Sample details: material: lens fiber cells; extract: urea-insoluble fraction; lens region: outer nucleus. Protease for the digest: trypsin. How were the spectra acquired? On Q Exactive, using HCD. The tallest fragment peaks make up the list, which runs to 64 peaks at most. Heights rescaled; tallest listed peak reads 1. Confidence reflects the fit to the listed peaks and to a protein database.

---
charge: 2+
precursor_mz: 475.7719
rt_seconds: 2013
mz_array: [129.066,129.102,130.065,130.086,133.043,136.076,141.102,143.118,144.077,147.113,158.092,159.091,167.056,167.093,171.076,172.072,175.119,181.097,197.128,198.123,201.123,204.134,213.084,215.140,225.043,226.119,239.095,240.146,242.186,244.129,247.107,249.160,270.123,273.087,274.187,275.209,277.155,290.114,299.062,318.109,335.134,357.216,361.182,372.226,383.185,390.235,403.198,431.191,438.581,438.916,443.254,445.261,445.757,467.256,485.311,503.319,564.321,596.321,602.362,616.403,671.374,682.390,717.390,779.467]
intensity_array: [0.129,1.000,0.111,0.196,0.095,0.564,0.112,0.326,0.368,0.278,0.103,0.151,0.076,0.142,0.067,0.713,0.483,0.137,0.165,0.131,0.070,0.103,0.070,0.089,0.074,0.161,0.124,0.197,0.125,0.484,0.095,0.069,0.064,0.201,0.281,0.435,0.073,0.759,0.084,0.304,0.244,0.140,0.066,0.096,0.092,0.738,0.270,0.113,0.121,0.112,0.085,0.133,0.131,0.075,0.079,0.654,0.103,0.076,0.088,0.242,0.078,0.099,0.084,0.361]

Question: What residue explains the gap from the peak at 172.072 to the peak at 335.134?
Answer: Subtraction gives 163.062, which matches the residue mass of tyrosine (Y) (163.063).

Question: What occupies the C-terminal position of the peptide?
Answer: Lysine, K.

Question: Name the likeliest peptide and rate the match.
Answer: [Carbamyl]-QYLLDKK (probable)

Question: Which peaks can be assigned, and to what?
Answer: y1-H2O+ = 129.102, y1-NH3+ = 130.086, imm(Y) = 136.076, a1+ = 144.077, y1+ = 147.113, b1+ = 172.072, int. DK = 244.129, int. YL-CO = 249.160, y2+ = 275.209, int. YL = 277.155, b2-NH3+ = 318.109, b2+ = 335.134, int. LDK = 357.216, y3-H2O+ = 372.226, y3+ = 390.235, b3-NH3+ = 431.191, p-NH3++ = 467.256, y4-H2O+ = 485.311, y4+ = 503.319, y5+ = 616.403, y6+ = 779.467

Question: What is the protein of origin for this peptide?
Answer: Gamma-crystallin S (CRYGS, P22914), residues 149 to 155.

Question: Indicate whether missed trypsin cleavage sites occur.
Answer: The chain stayed uncut after K6, which makes 1.

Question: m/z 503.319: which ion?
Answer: What appears at m/z 503.319 is y4+, namely the last 4 residues (LDKK), charge 1+.

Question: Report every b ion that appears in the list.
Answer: b1 and b2.